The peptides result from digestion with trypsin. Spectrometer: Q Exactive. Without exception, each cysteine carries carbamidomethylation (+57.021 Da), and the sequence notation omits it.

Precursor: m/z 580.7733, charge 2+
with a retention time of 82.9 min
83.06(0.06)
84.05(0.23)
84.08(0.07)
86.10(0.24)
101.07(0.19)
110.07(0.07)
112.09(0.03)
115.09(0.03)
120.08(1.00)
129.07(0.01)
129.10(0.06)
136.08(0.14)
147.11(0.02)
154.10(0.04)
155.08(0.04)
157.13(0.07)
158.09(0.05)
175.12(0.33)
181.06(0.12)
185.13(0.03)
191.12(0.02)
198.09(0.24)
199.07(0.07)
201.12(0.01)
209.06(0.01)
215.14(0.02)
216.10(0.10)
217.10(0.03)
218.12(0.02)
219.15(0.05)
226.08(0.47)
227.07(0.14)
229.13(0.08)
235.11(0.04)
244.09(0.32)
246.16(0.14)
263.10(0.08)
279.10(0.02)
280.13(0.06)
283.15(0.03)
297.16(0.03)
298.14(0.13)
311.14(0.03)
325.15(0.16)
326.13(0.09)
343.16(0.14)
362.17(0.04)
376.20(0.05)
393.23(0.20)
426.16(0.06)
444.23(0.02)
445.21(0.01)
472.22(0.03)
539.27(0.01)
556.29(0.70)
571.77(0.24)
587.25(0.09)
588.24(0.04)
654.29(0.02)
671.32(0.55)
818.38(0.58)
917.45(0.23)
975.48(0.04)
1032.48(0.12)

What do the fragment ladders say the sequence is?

For precursor m/z 580.7733 and charge 2+: neutral mass 1159.532 Da.

Reading from the C-terminal end, the y series starts at water plus a proton (19.018):
y1 175.12: +156.10 = R
y2 246.16: +71.04 = A
y3 393.23: +147.07 = F
y4 556.29: +163.06 = Y
y5 671.32: +115.03 = D
y6 818.38: +147.06 = F
y7 917.45: +99.07 = V
y8 1032.48: +115.03 = D
MH+ exceeds the last y ion by 128.06, corresponding to Q

b ladder, read from the N-terminal end, beginning with a proton (1.007):
b2 244.09: +243.08 = tentatively D + Q, or E + N, or G + W, order unknown
b3 343.16: +99.07 = V

Sequence matched: QDVFDYFAR (theoretical mass 1159.530 Da).

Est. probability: 99%
Marked peaks: Imm-Q-NH3 at 84.05, a1 at 101.07, Imm-R-NH3 at 112.09, Imm-F at 120.08, Imm-Y at 136.08, y1-NH3 at 158.09, y1 at 175.12, a2 at 216.10, b2-H2O at 226.08, b2-NH3 at 227.07, y2-NH3 at 229.13, internal FD-CO at 235.11, b2 at 244.09, y2 at 246.16, internal FD at 263.10, internal DY at 279.10, internal YF-CO at 283.15, internal YF at 311.14, b3-H2O at 325.15, b3-NH3 at 326.13, b3 at 343.16, internal DVF at 362.17, y3-NH3 at 376.20, y3 at 393.23, internal FDY at 426.16, b4-H2O at 472.22, y4-NH3 at 539.27, y4 at 556.29, precursor-H2O^2 at 571.77, b5-H2O at 587.25, y5-NH3 at 654.29, y5 at 671.32, y6 at 818.38, y7 at 917.45, y8 at 1032.48